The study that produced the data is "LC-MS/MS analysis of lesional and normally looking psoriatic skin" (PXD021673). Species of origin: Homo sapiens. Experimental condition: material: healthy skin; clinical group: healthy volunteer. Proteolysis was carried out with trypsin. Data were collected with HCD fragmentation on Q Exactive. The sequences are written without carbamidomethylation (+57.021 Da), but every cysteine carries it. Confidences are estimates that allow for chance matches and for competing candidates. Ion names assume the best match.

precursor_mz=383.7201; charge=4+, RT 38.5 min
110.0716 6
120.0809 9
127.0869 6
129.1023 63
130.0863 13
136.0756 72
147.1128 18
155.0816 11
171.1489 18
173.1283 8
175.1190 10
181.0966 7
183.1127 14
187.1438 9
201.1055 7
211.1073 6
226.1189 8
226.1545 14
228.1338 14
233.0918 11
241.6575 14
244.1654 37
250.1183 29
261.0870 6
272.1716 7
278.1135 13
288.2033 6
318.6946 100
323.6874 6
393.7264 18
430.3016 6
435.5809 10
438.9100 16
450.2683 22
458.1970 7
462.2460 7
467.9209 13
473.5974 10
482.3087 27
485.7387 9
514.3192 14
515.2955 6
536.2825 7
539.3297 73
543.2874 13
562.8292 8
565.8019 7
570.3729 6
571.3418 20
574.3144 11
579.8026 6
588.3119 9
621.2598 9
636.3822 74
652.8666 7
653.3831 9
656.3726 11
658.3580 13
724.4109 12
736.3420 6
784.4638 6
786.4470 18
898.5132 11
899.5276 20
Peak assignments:
y1-H2O 129.1023
y1-NH3 130.0863
imm. Y 136.0756
y1 147.1128
b2-NH3 211.1073
y2-H2O 226.1545
b2 228.1338
y2 244.1654
y7 2+ 393.7264
y11 3+ 435.5809
y8 2+ 450.2683
y12 3+ 473.5974
y9 2+ 514.3192
y10-NH3 2+ 562.8292
y5 570.3729
y10 2+ 571.3418
b10-NH3 2+ 579.8026
b10 2+ 588.3119
y11 2+ 652.8666
y7 786.4470
y8 899.5276
What it could be:
* LNYNKLTDRGLPK - secure, 99%
Chemical formula: C68H114N20O20
Monoisotopic mass: 1530.8518 Da
Share of listed intensity explained: 38%
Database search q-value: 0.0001